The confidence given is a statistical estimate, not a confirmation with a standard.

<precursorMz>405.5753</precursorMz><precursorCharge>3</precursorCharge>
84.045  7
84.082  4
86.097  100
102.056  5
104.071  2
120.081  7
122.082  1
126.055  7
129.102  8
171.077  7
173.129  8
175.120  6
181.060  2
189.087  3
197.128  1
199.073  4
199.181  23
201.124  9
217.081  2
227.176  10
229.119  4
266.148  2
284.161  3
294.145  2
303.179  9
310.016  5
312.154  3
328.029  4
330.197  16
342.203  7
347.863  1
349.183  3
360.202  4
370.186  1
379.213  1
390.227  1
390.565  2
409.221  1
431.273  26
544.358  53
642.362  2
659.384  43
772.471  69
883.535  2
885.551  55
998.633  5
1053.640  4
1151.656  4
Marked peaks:
ion	m/z
imm L/I	86.097
y6	772.471
y7	885.551
y4	544.358
y5	659.384
y3	431.273
internal-IL-CO	199.181
y5++	330.197
internal-IL	227.176
y2	303.179
internal-SI	201.124
internal-SI-CO	173.129
internal-LLD	342.203
imm E-H2O	84.045
y1	175.120
a1	102.056
y8	998.633
b2-H2O	199.073
internal-LD	229.119
imm K-NH3	84.082
a2	189.087
b3-H2O	312.154
y5-NH3	642.362
b2	217.081
Match: ESILLDIKQR (prob. 99%)
Calculated monoisotopic mass: 1213.7030 Da
Mass error: +0.8 ppm
Explained intensity: 86%
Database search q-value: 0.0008
Source protein: Serine protease FAM111A (FAM111A, Q96PZ2)
Residues: 579-588

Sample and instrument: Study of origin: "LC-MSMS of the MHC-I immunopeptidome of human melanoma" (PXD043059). In terms of species, the sample is from Homo sapiens. Protease treatment was omitted before the peptides were measured. Measured on orbitrap.